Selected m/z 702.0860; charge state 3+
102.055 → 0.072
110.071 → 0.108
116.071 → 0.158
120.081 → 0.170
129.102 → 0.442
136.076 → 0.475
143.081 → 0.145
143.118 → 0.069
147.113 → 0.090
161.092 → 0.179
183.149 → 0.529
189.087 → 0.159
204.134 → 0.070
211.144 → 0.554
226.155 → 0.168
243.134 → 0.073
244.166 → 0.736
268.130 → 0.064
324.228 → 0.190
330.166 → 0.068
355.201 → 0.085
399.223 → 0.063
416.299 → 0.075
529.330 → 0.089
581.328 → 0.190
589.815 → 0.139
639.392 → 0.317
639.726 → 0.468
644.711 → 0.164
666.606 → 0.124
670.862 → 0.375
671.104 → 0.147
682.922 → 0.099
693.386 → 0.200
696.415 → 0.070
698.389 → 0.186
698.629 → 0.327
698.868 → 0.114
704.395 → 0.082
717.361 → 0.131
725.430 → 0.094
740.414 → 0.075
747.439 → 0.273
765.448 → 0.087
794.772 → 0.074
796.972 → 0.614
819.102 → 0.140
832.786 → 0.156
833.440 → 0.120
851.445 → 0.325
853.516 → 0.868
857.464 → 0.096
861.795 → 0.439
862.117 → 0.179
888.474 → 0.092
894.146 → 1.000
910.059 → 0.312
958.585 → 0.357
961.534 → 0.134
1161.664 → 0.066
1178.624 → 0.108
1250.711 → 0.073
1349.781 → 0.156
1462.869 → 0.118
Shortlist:
1) STPLIVEQIIRPTGLLEPK, highly likely, 90%
Chemical formula: C96H166N24O28
Monoisotopic mass: 2103.2303 Da
Mass error: +2.8 ppm
Matched intensity: 43%
Labelled peaks:
| m/z | ion |
|---|---|
| 147.113 | y1 |
| 244.166 | y2 |
| 682.922 | y12++ |
| 747.439 | y13++ |
| 796.972 | y14++ |
| 853.516 | y15++ |
| 910.059 | y16++ |
| 958.585 | y17++ |
| 639.392 | y17+++ |
| 189.087 | b2 |
| 399.223 | b4 |
| 740.414 | b7 |
| 129.102 | y1-H2O |
| 226.155 | y2-H2O |
| 355.201 | y3-H2O |
| 268.130 | b3-H2O |
| 851.445 | b8-NH3 |
| 161.092 | a2 |
| 696.415 | precursor-NH3+++ |
| 324.228 | int PLI |
| 102.055 | imm(E) |
| 639.726 | y17+++ isotope |

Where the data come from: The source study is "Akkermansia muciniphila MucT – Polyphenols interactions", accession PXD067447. The sample is from Akkermansia muciniphila ATCC BAA-835. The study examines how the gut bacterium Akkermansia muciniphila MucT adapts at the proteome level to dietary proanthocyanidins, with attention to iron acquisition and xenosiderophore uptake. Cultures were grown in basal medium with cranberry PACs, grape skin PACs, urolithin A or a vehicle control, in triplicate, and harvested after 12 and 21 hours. Experimental condition: strain: MucT (ATCC BAA-835); material: cells; medium: basal medium; treatment: vehicle control; time: 21 h. Digestion enzyme: trypsin. The peptide ions were fragmented by HCD; the mass spectrometer was Orbitrap Exploris 480.